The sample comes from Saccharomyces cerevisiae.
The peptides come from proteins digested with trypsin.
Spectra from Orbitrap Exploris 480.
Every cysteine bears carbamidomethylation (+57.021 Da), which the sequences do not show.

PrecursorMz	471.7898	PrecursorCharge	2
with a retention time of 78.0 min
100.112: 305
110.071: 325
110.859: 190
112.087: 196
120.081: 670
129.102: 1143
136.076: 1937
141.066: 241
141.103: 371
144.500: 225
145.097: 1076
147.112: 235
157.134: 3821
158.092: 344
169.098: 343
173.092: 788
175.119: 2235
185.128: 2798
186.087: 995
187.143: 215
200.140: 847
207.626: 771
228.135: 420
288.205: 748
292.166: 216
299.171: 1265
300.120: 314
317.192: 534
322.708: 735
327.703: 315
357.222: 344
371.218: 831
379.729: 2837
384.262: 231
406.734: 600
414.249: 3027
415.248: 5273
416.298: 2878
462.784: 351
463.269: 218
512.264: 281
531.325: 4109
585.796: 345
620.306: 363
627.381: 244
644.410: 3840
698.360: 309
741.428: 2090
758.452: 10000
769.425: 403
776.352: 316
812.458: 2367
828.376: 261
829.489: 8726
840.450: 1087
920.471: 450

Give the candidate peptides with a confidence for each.
IANLDKLR (almost certain, 99%)

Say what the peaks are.
y6 at 758.452, y7 at 829.489, y7++ at 415.248, y4 at 531.325, y5 at 644.410, a2 at 157.134, y3 at 416.298, y6++ at 379.729, b2 at 185.128, y7-NH3 at 812.458, y1 at 175.119, y6-NH3 at 741.428, b3 at 299.171, int(AN) at 186.087, int(NL-CO) at 200.140, y6-NH3++ at 371.218, y2 at 288.205, y5++ at 322.708, y7-NH3++ at 406.734, int(NL) at 228.135, precursor-H2O++ at 462.784, y1-NH3 at 158.092, y5-NH3 at 627.381, Imm-R-NH3 at 112.087

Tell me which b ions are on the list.
b2 and b3.

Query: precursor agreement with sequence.
Calc. m/z 471.7902, error -0.8 ppm.

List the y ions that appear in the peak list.
y1, y2, y3, y4, y5, y6 and y7.

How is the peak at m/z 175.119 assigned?
The signal at m/z 175.119 corresponds to y1, namely the last residue (R), charge 1+.